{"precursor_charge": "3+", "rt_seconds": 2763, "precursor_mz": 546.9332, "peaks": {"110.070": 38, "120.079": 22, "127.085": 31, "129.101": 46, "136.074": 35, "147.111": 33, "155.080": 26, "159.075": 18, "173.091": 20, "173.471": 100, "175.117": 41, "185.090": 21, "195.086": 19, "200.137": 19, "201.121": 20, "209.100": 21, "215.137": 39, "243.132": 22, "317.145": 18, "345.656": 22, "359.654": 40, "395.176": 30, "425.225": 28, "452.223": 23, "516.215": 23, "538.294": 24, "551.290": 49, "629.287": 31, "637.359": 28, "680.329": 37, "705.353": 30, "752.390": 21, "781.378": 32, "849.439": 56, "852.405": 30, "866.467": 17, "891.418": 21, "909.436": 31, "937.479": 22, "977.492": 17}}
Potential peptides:
1. GHAYSLTGATEVNYR [0.99]
PTMs: none; Chemical formula: C71H107N21O24; Explained intensity: 32%; Bond coverage: 9 of 14; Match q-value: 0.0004; Residues whose order the peaks leave open: G1-H2, A3-S5, L6-T7, N13-Y14
Matched peaks: 551.290 -> y4; 175.117 -> y1; 110.070 -> imm. H; 680.329 -> y5; 136.074 -> imm. Y; 781.378 -> y6; 909.436 -> y8; 852.405 -> y7; 452.223 -> y3; 516.215 -> b5; 891.418 -> y8-H2O; 195.086 -> b2

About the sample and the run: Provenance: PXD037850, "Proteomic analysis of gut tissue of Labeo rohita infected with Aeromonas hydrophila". The material is from Labeo rohita. Experimental condition: material: intestine tissue; treatment: vehicle (PBS injection); time: 48 hours post infection. Proteins were cut into peptides with trypsin. Instrument: Orbitrap Fusion, HCD.